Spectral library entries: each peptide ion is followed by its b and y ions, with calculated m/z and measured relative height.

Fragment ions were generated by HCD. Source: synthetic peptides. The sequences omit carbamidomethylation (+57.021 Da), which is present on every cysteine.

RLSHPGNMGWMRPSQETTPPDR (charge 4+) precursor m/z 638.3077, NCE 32
<pre>
494.283;100.0 <b4+>
829.391;67.4 <y14++>
686.316;41.1 <y18+++>
980.444;32.3 <y17++>
951.933;29.7 <y16++>
381.704;26.9 <b7++>
175.119;25.2 <y1+>
484.251;24.7 <y4+>
894.911;23.0 <y15++>
707.841;17.8 <y12++>
800.880;14.7 <y13++>
242.629;12.5 <y4++>
324.682;12.3 <b6++>
634.295;9.6 <b11++>
1028.970;9.5 <y18++>
868.417;8.6 <b15++>
1127.533;7.6 <y10+>
475.735;7.2 <b9++>
642.321;7.2 <y11++>
622.295;7.0 <b16+++>
943.448;6.3 <y8+>
447.224;5.6 <b8++>
</pre>

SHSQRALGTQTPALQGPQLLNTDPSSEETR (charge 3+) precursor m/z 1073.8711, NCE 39
<pre>
805.369;100.0 <y7+>
225.098;17.5 <b2+>
276.167;13.5 <y2+>
584.297;9.7 <b11++>
1135.486;9.2 <y10+>
1248.570;8.2 <y11+>
1167.587;6.8 <b11+>
175.119;6.6 <y1+>
668.342;6.5 <b13++>
780.411;5.9 <b7+>
533.773;5.4 <b10++>
1066.539;5.3 <b10+>
405.209;4.7 <y3+>
596.290;4.2 <b5+>
1021.443;3.9 <y9+>
920.396;3.7 <y8+>
1361.654;3.6 <y12+>
837.433;3.2 <b8+>
1643.787;3.2 <y15+>
667.327;3.0 <b6+>
1448.760;2.9 <b14+>
1586.766;2.9 <y14+>
1335.676;2.8 <b13+>
621.284;2.7 <y5+>
938.480;2.5 <b9+>
1576.819;2.5 <b15+>
469.744;2.4 <b9++>
312.130;2.3 <b3+>
708.316;2.2 <y6+>
632.823;2.0 <b12++>
1633.840;1.8 <b16+>
724.884;1.2 <b14++>
390.709;1.1 <b7++>
817.424;0.9 <b16++>
1472.723;0.9 <b28++>
419.220;0.9 <b8++>
788.913;0.8 <b15++>
440.189;0.8 <b4+>
1489.713;0.6 <y13+>
334.167;0.6 <b6++>
822.397;0.6 <y15++>
1264.639;0.6 <b12+>
1771.846;0.5 <y16+>
</pre>

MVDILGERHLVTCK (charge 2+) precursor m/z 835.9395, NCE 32
<pre>
346.143;100.0 <b3+>
408.191;79.7 <y3+>
307.143;59.6 <y2+>
147.113;57.4 <y1+>
507.260;28.4 <y4+>
459.227;27.3 <b4+>
1099.568;27.1 <y9+>
1263.688;26.6 <b11+>
663.372;24.6 <y11++>
914.476;24.5 <b8+>
1164.619;21.5 <b10+>
231.116;21.0 <b2+>
</pre>

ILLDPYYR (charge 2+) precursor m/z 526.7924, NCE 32
<pre>
598.298;100.0 <y4+>
826.409;38.1 <y6+>
227.175;33.5 <b2+>
713.325;15.7 <y5+>
939.493;11.5 <y7+>
299.653;7.4 <y4++>
175.119;4.7 <y1+>
501.246;1.5 <y3+>
455.286;1.4 <b4+>
340.259;1.2 <b3+>
338.182;0.8 <y2+>
357.166;0.5 <y5++>
</pre>

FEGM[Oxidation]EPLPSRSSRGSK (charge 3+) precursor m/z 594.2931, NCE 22
<pre>
752.880;100.0 <y14++>
277.118;27.1 <b2+>
586.331;20.7 <y11++>
817.402;10.4 <y15++>
650.852;10.2 <y12++>
610.218;5.3 <b5+>
481.262;4.8 <y9++>
724.370;3.7 <y13++>
481.175;3.1 <b4+>
334.140;2.6 <b3+>
820.355;1.9 <b7+>
147.113;0.9 <y1+>
</pre>

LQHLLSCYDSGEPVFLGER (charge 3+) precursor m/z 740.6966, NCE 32
<pre>
817.457;100.0 <y7+>
621.336;45.7 <y5+>
409.232;25.9 <y7++>
361.183;15.5 <y3+>
605.377;15.3 <b5+>
492.293;15.2 <b4+>
379.209;14.4 <b3+>
720.404;13.3 <y6+>
474.267;12.5 <y4+>
1003.521;11.5 <y9+>
1090.553;8.4 <y10+>
175.119;8.1 <y1+>
692.409;6.3 <b6+>
1403.626;5.8 <b12+>
852.440;5.7 <b7+>
1205.580;5.7 <y11+>
946.499;4.5 <y8+>
1130.530;4.2 <b9+>
565.769;4.1 <b9++>
1015.503;4.1 <b8+>
1274.583;3.2 <b11+>
1217.562;1.9 <b10+>
609.285;1.7 <b10++>
242.150;1.7 <b2+>
304.162;1.5 <y2+>
426.723;1.3 <b7++>
1368.643;1.2 <y12+>
508.255;1.1 <b8++>
637.795;0.7 <b11++>
702.317;0.7 <b12++>
311.171;0.6 <y5++>
181.095;0.6 <y3++>
750.843;0.5 <b13++>
</pre>

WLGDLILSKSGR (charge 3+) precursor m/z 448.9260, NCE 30
<pre>
647.383;100.0 <y6+>
534.299;79.0 <y5+>
523.304;62.8 <y10++>
579.846;37.2 <y11++>
760.468;29.2 <y7+>
319.172;20.3 <y3+>
447.267;18.9 <y4+>
437.279;18.2 <y8++>
380.737;16.0 <y7++>
324.195;14.6 <y6++>
494.793;13.7 <y9++>
267.653;6.1 <y5++>
873.552;5.3 <y8+>
300.171;5.1 <b2+>
175.119;5.1 <y1+>
232.140;1.8 <y2+>
1045.600;1.7 <y10+>
224.137;1.3 <y4++>
</pre>

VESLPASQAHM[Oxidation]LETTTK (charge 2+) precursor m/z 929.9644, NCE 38
<pre>
229.118;100.0 <b2+>
316.150;96.4 <b3+>
248.160;18.5 <y2+>
450.256;18.0 <y4+>
684.356;16.3 <b7+>
1430.694;15.5 <y13+>
692.383;14.4 <y6+>
147.113;14.2 <y1+>
715.851;14.2 <y13++>
349.208;12.8 <y3+>
976.477;9.9 <y8+>
579.298;9.7 <y5+>
839.418;8.6 <y7+>
1047.514;6.9 <y9+>
1262.604;4.7 <y11+>
1333.642;4.0 <y12+>
631.806;2.4 <y11++>
</pre>